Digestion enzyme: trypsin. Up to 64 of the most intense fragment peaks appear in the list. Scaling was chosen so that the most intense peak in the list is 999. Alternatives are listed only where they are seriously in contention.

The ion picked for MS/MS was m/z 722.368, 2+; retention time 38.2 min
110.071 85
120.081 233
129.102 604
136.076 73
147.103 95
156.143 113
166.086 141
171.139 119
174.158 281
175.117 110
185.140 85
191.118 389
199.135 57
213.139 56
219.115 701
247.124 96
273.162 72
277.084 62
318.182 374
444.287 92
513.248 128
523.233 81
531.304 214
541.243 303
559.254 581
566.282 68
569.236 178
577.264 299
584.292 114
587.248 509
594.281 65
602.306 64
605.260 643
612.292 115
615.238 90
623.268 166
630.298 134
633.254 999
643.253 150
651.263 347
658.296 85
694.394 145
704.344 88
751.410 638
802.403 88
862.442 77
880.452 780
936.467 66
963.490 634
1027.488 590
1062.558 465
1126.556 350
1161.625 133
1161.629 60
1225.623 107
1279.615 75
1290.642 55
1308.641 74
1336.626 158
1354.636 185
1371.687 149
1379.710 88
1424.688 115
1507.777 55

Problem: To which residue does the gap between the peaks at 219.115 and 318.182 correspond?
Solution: Gap of 99.067 observed, consistent with residue mass 99.068 for valine (V).

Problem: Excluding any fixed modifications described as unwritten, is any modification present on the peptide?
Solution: Reportable modification: yes; oxidation on M5.

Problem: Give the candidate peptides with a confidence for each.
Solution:
1) AFVVM[Oxidation]EGYSGLVR, secure

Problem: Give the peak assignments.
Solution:
* 120.081 = imm(F)
* 136.076 = imm(Y)
* 175.117 = y1
* 191.118 = a2
* 219.115 = b2
* 318.182 = b3
* 694.394 = y6
* 751.410 = y7
* 862.442 = y8-H2O
* 880.452 = y8
* 963.490 = y9-CH4SO
* 1027.488 = y9
* 1062.558 = y10-CH4SO
* 1126.556 = y10
* 1161.625 = y11-CH4SO
* 1225.623 = y11

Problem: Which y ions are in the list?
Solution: y1, y6, y7, y8, y9, y10 and y11.

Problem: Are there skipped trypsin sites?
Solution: There are none.